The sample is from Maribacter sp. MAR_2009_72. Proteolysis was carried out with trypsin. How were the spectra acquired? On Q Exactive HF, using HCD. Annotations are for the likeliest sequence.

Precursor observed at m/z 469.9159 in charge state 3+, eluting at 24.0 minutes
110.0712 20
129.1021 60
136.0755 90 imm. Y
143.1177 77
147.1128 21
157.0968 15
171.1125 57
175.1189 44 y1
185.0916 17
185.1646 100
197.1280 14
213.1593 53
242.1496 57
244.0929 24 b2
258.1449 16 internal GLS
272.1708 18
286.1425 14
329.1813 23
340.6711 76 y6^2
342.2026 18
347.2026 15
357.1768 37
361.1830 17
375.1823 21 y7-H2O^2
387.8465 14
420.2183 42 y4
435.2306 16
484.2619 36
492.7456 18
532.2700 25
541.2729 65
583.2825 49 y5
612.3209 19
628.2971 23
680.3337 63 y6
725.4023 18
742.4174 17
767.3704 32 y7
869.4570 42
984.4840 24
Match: ENVKGLSPYSSAR
Probability correct: 90%
Modifications: none | Chemical formula: C60H98N18O21 | Mass error: +7.4 ppm | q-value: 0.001 | Neutral mass: 1406.726 Da | Stretches of unproven order: E1-N2, V3-L6, S10-A12